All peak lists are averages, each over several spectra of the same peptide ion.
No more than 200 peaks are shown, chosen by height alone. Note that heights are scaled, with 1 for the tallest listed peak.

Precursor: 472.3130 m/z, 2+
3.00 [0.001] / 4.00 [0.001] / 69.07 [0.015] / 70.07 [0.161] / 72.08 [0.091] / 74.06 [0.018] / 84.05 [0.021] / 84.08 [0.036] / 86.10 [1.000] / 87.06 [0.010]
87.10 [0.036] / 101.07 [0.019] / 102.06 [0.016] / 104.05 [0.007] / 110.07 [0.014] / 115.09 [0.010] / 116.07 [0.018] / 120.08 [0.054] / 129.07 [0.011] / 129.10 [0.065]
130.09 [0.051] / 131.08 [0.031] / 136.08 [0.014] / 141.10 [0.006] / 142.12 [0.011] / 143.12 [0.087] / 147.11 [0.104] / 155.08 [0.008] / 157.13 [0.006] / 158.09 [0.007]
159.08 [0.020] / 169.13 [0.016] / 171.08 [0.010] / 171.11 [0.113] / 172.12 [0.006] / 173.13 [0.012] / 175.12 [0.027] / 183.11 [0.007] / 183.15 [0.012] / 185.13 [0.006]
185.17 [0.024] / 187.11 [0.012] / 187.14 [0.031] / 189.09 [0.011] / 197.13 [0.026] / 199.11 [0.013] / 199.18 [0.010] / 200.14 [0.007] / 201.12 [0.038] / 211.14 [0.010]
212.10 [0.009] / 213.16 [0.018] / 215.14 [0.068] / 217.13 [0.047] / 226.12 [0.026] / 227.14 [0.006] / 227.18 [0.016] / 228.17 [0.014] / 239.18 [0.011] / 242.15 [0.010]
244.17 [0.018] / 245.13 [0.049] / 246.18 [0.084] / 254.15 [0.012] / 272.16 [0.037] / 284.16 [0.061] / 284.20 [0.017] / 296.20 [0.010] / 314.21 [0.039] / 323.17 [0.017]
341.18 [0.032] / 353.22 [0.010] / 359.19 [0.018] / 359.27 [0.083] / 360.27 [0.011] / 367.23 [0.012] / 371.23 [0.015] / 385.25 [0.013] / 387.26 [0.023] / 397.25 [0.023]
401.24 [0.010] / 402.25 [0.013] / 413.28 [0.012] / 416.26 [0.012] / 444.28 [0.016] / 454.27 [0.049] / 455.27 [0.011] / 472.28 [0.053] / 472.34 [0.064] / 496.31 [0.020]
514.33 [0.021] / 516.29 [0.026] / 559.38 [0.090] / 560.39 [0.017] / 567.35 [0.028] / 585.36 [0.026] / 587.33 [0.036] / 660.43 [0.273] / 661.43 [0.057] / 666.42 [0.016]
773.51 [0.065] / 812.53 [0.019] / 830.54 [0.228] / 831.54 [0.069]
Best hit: LGITSILVK, confident, 99%
Formula: C44H82N10O12
Monoisotopic mass: 942.6114 Da
Intensity explained: 73%
Cleavages seen: 7 of 8
Protein: Alpha-D-glucose 1-phosphate phosphatase YihX (yihX, P0A8Y3)
Location: 177-185
Protein's organism: Escherichia coli
Interpreted peaks:
* 86.10 = immonium L/I
* 660.43 = y6
* 830.54 = y8
* 171.11 = b2
* 147.11 = y1
* 72.08 = immonium V
* 559.38 = y5
* 143.12 = a2
* 246.18 = y2
* 359.27 = y3
* 831.54 = y8 iso1
* 215.14 = internal-IT
* 129.10 = y1-H2O
* 773.51 = y7
* 661.43 = y6 iso1
* 130.09 = y1-NH3
* 454.27 = b5-H2O
* 314.21 = internal-SIL
* 201.12 = internal-SI
* 272.16 = internal-GIT
* 87.10 = immonium L/I iso1
* 84.08 = immonium K-NH3
* 187.14 = internal-IT-CO
* 567.35 = b6-H2O
* 585.36 = b6
* 197.13 = internal-IT-H2O
* 185.17 = internal-LV-CO
* 387.26 = y7^2
* 812.53 = y8-H2O
* 213.16 = internal-LV
* 359.19 = internal-GITS
* 74.06 = immonium T
* 560.39 = y5 iso1
* 284.20 = b3
* 227.18 = internal-IL
* 228.17 = y2-H2O
* 385.25 = b4
* 413.28 = internal-SILV
* 173.13 = internal-SI-CO
* 254.15 = internal-GIT-H2O
* 367.23 = b4-H2O
* 360.27 = y3 iso1
* 189.09 = internal-TS
* 455.27 = b5-H2O iso1
* 296.20 = internal-SIL-H2O
* 199.18 = internal-IL-CO
* 171.08 = internal-TS-H2O
* 183.11 = internal-SI-H2O
* 172.12 = b2 iso1

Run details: Species of origin: Escherichia coli. The fragments were produced by HCD.